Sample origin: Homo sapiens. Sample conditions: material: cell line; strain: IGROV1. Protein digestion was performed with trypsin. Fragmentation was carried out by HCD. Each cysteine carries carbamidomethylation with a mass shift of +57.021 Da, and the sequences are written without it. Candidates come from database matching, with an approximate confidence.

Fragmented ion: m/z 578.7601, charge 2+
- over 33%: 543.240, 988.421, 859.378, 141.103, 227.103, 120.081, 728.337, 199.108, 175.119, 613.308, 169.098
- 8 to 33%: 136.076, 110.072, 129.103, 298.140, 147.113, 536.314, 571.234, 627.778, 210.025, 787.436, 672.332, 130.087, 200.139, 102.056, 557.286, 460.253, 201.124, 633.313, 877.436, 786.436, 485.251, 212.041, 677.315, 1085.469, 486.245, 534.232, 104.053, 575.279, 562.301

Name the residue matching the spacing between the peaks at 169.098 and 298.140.
The gap amounts to 129.042; the matching residue is glutamate (E) at residue mass 129.043.

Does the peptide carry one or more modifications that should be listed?
Modifications to report: none.

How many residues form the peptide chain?
Residues: 9.

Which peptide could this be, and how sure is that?
APEMDQFYR
Posterior probability: 0.99

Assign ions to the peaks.
175.119: y1, 485.251: y3, 613.308: y4, 728.337: y5, 859.378: y6, 988.421: y7, 1085.469: y8, 543.240: y8++, 169.098: b2, 298.140: b3, 534.232: y8-H2O++, 141.103: a2, 199.108: int. PE-CO, 227.103: int. PE, 102.056: imm(E), 104.053: imm(M), 120.081: imm(F), 136.076: imm(Y)

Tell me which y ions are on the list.
y1, y3, y4, y5, y6, y7 and y8.

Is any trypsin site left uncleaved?
Missed cleavages: none.

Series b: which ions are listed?
b2 and b3.

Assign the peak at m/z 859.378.
Ion: y6. m/z: 859.378. Corresponds to the last 6 residues (MDQFYR), charge 1+.